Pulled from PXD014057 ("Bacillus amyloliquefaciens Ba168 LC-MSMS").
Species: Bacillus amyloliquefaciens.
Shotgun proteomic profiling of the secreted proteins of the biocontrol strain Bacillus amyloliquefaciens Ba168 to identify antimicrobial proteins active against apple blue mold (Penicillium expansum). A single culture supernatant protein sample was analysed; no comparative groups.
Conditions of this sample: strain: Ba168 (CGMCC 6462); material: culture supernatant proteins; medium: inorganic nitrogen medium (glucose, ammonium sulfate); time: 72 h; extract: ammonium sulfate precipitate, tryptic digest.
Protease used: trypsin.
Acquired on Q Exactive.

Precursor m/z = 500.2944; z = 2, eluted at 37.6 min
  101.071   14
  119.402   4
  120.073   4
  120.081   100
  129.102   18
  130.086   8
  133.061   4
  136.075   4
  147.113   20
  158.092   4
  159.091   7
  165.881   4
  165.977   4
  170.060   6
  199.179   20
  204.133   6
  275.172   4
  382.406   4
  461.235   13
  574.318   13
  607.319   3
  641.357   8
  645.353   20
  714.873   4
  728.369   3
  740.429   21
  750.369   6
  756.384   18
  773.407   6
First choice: ILQALGEAGK [0.99]
Precursor error: -1.8 ppm; Explained intensity: 46%; Backbone bonds with an ion: 7 of 9; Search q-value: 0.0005; Measured neutral mass: 998.574 Da
Peak labels: imm. Q at 101.071, y1-18 at 129.102, y1-17 at 130.086, y1 at 147.113, a2 at 199.179, y2 at 204.133, y3 at 275.172, y5 at 461.235, y6 at 574.318, y7 at 645.353, y8-17 at 756.384, y8 at 773.407